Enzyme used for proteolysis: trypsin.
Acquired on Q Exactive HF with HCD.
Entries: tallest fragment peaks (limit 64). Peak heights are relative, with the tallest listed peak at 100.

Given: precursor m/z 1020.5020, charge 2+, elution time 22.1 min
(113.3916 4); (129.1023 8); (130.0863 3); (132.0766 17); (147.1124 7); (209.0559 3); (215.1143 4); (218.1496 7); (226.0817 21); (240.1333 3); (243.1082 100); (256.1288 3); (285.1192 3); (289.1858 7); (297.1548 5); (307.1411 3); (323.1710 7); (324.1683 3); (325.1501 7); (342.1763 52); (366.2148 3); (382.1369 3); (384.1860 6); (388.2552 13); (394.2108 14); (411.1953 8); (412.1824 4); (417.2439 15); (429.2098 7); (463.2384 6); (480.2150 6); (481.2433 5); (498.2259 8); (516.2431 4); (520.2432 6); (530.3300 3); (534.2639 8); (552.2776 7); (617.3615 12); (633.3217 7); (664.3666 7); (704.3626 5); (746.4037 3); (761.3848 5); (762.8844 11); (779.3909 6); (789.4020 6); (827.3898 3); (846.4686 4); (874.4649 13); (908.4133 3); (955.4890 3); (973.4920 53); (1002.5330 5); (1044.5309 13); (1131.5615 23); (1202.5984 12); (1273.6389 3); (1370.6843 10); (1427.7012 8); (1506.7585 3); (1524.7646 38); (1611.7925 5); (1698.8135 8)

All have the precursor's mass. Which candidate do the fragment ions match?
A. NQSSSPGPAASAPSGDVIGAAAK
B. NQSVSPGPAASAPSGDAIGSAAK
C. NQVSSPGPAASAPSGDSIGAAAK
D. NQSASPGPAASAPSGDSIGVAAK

NQVSSPGPAASAPSGDSIGAAAK, listed as C. Matching the b and y ions to the spectrum gives 6 for A, 18 for B, 22 for C and 5 for D.

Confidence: 99%
Peak labels:
* 147.11 = y1
* 218.15 = y2
* 289.19 = y3
* 417.24 = y5
* 530.33 = y6
* 617.36 = y7
* 789.40 = y9
* 973.49 = y11
* 1044.53 = y12
* 1131.56 = y13
* 1202.60 = y14
* 1273.64 = y15
* 1370.68 = y16
* 1427.70 = y17
* 1524.76 = y18
* 762.88 = y18^2
* 1611.79 = y19
* 1698.81 = y20
* 243.11 = b2
* 342.18 = b3
* 429.21 = b4
* 516.24 = b5
* 129.10 = y1-H2O
* 130.09 = y1-NH3
* 955.49 = y11-H2O
* 1506.76 = y18-H2O
* 226.08 = b2-NH3
* 324.17 = b3-H2O
* 325.15 = b3-NH3
* 411.20 = b4-H2O
* 412.18 = b4-NH3
* 498.23 = b5-H2O
* 215.11 = a2
* 240.13 = int(PAA)
* 256.13 = int(SAP)
* 297.15 = int(GPAA)
* 323.17 = int(PGPA)
* 394.21 = int(PGPAA)